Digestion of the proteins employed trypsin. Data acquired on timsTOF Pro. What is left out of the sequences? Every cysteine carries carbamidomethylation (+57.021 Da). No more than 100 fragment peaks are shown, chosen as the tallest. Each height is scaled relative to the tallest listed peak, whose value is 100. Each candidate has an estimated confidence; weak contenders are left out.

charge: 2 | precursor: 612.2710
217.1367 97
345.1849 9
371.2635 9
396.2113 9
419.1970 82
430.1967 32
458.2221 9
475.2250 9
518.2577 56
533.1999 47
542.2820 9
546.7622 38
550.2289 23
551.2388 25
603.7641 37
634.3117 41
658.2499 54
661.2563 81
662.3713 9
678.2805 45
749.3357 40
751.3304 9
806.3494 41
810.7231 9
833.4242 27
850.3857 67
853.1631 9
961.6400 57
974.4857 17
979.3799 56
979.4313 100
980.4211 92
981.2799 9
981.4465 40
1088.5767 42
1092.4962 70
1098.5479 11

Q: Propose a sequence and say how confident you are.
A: MIETAQMDER
Assignment confidence: 99%

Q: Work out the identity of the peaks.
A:
| m/z | ion |
|---|---|
| 217.1367 | a2 |
| 419.1970 | y3 |
| 430.1967 | internal ETAQ |
| 475.2250 | b4 |
| 533.1999 | y4-NH3 |
| 546.7622 | y9++ |
| 550.2289 | y4 |
| 603.7641 | p-NH3++ |
| 661.2563 | y5-NH3 |
| 678.2805 | y5 |
| 749.3357 | y6 |
| 850.3857 | y7 |
| 979.4313 | y8 |
| 1092.4962 | y9 |

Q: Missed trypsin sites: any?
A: Zero missed sites.